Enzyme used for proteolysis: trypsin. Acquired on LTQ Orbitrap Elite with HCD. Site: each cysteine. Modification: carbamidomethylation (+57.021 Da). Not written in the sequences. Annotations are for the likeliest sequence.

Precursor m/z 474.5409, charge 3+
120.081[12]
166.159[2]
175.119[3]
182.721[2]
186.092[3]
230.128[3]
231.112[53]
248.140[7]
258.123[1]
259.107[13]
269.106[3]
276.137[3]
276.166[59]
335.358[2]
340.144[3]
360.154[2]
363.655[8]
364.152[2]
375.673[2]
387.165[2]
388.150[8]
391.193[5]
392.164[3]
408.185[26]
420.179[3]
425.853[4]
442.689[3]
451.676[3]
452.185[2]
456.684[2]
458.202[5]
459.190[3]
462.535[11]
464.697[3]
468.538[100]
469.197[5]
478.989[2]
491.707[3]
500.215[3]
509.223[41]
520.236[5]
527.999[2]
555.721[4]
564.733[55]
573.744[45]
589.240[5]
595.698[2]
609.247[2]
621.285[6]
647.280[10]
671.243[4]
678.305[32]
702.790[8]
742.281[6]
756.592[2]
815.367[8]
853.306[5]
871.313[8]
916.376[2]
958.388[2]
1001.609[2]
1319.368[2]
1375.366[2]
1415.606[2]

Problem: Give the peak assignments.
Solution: 120.081 [imm. F]; 175.119 [y1]; 248.140 [a2]; 258.123 [b2-H2O]; 259.107 [b2-NH3]; 269.106 [int MH]; 276.137 [b2]; 276.166 [y2]; 340.144 [int AMH]; 363.655 [b6-H2O^2]; 387.165 [b3-H2O]; 388.150 [b3-NH3]; 391.193 [y3]; 392.164 [b7-H2O^2]; 408.185 [y7^2]; 442.689 [b8-H2O^2]; 458.202 [b4-H2O]; 459.190 [b4-NH3]; 464.697 [y8-H2O^2]; 468.538 [parent-H2O^3]; 500.215 [y9-H2O^2]; 509.223 [y9^2]; 520.236 [y4]; 573.744 [y10^2]; 589.240 [b5-H2O]; 621.285 [y5]; 647.280 [y11^2]; 678.305 [y6]; 815.367 [y7]

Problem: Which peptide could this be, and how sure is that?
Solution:
1. QFEAMHGTEDTR	99%

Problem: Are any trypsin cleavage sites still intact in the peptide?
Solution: Missed cleavages: none.

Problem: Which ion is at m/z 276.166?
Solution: The peak at m/z 276.166 comes from y2, that is, the last 2 residues (TR), charge 1+.

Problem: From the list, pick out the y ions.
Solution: y1, y2, y3, y4, y5, y6, y7, y9, y10 and y11.